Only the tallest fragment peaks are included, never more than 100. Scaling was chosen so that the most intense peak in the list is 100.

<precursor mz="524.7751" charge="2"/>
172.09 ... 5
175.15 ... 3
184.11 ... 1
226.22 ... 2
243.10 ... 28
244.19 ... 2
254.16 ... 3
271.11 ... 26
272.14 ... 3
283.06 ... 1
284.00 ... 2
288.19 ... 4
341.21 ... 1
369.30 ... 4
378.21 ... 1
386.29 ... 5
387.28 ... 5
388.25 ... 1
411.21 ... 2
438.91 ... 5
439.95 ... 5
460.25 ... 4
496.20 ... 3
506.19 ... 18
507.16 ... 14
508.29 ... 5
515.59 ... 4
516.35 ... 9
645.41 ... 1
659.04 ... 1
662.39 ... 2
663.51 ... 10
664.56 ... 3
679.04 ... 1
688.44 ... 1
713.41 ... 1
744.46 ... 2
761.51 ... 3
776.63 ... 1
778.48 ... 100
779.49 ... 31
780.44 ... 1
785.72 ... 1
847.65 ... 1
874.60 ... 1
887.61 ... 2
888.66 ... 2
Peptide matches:
  (+57.02)-NVDFEVLR (good, 85%)
Error: +0.7 ppm
Share of listed intensity explained: 70%
Bond coverage: 7 of 7
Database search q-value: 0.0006
Precursor neutral mass: 1047.536 Da
Residues the ladder does not order: none
Labelled peaks: 778.48 = y6+ | 779.49 = y6+ isotope | 243.10 = a2+ | 271.11 = b2+ | 663.51 = y5+ | 516.35 = y4+ | 172.09 = b1+ | 386.29 = b3+ | 387.28 = y3+ | 288.19 = y2+ | 664.56 = y5+ isotope | 175.15 = y1+ | 254.16 = b2-NH3+ | 662.39 = b5+ | 388.25 = y3+ isotope

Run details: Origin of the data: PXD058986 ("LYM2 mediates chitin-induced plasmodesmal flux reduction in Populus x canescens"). Derived from Populus tremula x Populus alba. Conditions of this sample: strain: INRA 717-1B4; material: leaf; extract: chitin bead affinity pull-down, SDS-PAGE gel slice in-gel tryptic digest. Enzyme used for proteolysis: trypsin. Analysis was carried out on LTQ Orbitrap Velos. Expect fragment mass errors of up to 0.5 m/z.